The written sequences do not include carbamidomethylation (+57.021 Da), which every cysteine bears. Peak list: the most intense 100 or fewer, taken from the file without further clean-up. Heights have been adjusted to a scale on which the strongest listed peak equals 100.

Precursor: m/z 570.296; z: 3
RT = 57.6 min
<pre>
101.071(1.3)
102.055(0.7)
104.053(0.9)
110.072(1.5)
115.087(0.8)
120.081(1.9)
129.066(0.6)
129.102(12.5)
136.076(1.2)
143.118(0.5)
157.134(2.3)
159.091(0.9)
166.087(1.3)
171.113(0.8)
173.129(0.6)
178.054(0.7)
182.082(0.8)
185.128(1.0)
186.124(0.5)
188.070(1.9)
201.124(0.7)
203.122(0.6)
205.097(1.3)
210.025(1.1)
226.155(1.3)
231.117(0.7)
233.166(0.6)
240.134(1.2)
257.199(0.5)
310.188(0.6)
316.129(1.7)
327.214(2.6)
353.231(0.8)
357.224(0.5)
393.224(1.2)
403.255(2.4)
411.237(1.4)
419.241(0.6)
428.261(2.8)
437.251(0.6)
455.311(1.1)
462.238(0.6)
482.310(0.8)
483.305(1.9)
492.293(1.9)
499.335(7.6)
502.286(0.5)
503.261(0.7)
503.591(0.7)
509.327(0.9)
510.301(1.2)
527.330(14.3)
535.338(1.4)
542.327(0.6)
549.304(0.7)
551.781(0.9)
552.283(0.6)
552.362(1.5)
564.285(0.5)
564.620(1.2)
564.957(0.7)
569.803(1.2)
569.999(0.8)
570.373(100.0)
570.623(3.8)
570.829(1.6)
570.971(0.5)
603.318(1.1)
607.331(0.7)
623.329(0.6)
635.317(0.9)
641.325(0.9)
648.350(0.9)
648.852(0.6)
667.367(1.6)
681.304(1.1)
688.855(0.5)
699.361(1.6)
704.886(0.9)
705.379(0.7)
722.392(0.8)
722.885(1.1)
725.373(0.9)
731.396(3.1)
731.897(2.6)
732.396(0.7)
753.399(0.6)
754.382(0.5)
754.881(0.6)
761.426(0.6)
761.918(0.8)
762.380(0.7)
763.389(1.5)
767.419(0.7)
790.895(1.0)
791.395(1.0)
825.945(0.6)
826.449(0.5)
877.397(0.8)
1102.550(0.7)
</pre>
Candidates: {"KMVFTPKDGSGVKEW": "90%"}
Mods: none; Calculated mass: 1707.8654 Da; Explained intensity: 8%; Protein match: Isocitrate dehydrogenase [NADP], mitochondrial (IDH2, P48735); Location: 193-207; Taxon: Homo sapiens; Measured neutral mass: 1707.866 Da
Peak assignments: imm E (102.06); imm M (104.05); imm F (120.08); imm W (159.09); y1 (205.10); y2-H2O (316.13); y3 (462.24); y9²⁺ (503.26); y10²⁺ (551.78); y10²⁺ iso1 (552.28); p-H2O³⁺ (564.29); p-NH3³⁺ (564.62); p-NH3³⁺ iso1 (564.96); b5 (607.33); y13²⁺ (725.37); y7 (762.38); y14²⁺ (790.90); y14²⁺ iso1 (791.40); y8 (877.40); y10 (1102.55)

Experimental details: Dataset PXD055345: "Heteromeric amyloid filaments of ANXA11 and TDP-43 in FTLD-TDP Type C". Material from Homo sapiens was analysed. Conditions of this sample: material: prefrontal cortex, sarkosyl-insoluble filament extract; clinical group: FTLD-TDP type C; extract: sarkosyl-insoluble, chymotrypsin digest; fraction: 4. The protein sample was treated with chymotrypsin for digestion. The instrument was Q Exactive Plus, and the fragmentation method was HCD.